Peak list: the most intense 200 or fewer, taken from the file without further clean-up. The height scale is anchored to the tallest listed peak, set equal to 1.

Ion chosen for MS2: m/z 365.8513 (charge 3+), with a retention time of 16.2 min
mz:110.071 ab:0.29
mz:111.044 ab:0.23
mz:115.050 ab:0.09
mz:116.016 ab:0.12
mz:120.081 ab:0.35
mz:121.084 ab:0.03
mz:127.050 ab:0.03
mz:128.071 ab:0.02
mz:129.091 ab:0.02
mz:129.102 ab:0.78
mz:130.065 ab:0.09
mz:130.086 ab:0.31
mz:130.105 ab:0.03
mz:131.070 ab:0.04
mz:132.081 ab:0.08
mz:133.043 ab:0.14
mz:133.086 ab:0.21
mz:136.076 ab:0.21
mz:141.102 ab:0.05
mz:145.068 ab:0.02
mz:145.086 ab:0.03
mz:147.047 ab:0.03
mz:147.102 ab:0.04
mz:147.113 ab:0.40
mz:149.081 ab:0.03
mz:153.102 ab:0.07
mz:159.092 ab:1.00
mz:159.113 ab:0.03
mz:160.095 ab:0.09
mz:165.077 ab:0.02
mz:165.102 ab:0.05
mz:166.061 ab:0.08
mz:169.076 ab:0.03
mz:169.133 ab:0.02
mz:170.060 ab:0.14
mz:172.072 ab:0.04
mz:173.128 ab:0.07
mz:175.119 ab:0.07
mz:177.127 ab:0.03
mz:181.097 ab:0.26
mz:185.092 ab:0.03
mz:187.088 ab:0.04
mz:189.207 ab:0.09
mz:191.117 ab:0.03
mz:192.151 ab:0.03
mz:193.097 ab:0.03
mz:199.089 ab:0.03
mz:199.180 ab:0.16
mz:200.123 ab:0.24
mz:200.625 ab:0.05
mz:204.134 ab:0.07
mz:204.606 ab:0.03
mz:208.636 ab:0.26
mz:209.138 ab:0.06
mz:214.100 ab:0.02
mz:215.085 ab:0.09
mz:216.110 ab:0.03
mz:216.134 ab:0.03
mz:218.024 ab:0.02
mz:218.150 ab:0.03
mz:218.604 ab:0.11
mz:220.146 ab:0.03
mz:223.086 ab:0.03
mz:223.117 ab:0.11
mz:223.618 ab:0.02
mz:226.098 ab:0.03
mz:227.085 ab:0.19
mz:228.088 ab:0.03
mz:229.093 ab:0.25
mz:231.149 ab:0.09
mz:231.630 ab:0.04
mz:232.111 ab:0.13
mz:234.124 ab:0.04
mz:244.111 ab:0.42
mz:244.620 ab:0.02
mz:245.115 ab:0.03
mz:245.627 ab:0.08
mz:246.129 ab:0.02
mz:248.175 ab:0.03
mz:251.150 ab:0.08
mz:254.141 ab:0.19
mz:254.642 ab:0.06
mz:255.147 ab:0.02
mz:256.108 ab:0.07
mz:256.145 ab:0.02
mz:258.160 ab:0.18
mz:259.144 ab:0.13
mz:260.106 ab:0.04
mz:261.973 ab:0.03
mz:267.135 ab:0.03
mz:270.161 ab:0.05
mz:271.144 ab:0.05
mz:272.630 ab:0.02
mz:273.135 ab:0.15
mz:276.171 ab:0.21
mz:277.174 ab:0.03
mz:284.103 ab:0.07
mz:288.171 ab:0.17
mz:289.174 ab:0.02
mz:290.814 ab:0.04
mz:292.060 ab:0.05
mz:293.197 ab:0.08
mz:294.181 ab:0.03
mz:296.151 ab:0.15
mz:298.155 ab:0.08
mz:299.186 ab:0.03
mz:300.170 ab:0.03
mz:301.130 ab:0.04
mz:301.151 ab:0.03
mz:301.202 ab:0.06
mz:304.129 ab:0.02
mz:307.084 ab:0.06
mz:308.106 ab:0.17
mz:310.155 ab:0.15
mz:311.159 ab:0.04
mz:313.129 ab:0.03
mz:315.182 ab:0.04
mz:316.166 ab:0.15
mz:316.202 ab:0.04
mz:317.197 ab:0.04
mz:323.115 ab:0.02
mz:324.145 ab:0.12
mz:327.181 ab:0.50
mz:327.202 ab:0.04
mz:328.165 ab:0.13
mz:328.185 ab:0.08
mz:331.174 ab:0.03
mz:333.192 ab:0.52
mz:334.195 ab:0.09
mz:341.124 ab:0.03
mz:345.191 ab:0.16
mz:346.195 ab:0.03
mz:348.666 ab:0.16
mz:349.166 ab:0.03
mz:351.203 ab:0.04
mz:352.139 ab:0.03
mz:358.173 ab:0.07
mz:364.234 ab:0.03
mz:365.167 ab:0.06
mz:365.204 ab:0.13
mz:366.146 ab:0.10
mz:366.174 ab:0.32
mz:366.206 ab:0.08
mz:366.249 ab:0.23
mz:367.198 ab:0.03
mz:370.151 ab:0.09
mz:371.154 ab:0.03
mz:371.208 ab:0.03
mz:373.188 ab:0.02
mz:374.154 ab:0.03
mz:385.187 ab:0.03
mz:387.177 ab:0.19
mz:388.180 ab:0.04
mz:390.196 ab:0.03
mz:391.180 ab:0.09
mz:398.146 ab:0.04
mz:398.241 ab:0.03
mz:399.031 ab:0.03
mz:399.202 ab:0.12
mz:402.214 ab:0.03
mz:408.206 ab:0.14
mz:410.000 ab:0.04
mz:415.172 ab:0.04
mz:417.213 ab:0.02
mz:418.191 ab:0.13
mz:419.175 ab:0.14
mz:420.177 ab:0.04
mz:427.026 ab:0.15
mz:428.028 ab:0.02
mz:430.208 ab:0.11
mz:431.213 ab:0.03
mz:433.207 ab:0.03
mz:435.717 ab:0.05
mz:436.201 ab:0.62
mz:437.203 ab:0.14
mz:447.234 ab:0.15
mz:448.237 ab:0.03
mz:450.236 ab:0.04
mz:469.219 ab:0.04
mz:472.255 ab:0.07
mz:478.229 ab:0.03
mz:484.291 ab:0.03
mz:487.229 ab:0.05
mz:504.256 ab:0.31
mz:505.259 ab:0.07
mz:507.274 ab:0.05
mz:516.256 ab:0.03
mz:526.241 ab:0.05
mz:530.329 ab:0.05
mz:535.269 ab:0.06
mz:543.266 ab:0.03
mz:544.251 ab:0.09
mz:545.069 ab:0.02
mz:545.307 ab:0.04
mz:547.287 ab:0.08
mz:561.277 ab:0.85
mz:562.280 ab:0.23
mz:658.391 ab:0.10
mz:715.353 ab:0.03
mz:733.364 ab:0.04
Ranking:
1. KFC[Carbamidomethyl]VGGNWK, 0.99
Modifications: carbamidomethylation on C3 | Calculated monoisotopic mass: 1094.5331 Da | Matched intensity: 41% | Backbone bonds with an ion: 7 of 8 | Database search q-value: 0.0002 | Source protein: Triosephosphate isomerase (Tpi, P29613) | Position in protein: 4-12 | Neutral mass: 1094.532 Da | Order not shown by the fragments: K1-F2
Ions assigned:
ion	m/z
y1	147.113
y2	333.192
y3	447.234
y4	504.256
y5	561.277
b2	276.171
b3	436.201
b3++	218.604
b4	535.269
y1-H2O	129.102
y1-NH3	130.086
y2-H2O	315.182
y2-NH3	316.166
y3-NH3	430.208
y4-NH3	487.229
y5-NH3	544.251
y5-NH3++	272.630
b2-H2O	258.160
b2-NH3	259.144
b3-H2O	418.191
b3-NH3	419.175
a2	248.175
a3	408.206
a4	507.274
internal-GGN	229.093
internal-GGNW	415.172
imm(F)	120.081
imm(C(cam))	133.043
imm(W)	159.092
imm(F) iso1	121.084
y1-H2O iso1	130.105
imm(W) iso1	160.095
b2 iso1	277.174
y2 iso1	334.195
b3-NH3 iso1	420.177
y3-NH3 iso1	431.213
b3 iso1	437.203
y3 iso1	448.237
y4 iso1	505.259
y5 iso1	562.280

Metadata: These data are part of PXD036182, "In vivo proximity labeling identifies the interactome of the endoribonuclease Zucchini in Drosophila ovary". Source species: Drosophila melanogaster. The sample: material: ovary; extract: streptavidin-enriched biotinylated peptides. Cleavage enzyme: trypsin. The fragmentation method was HCD, and the measurements were made on Orbitrap Eclipse.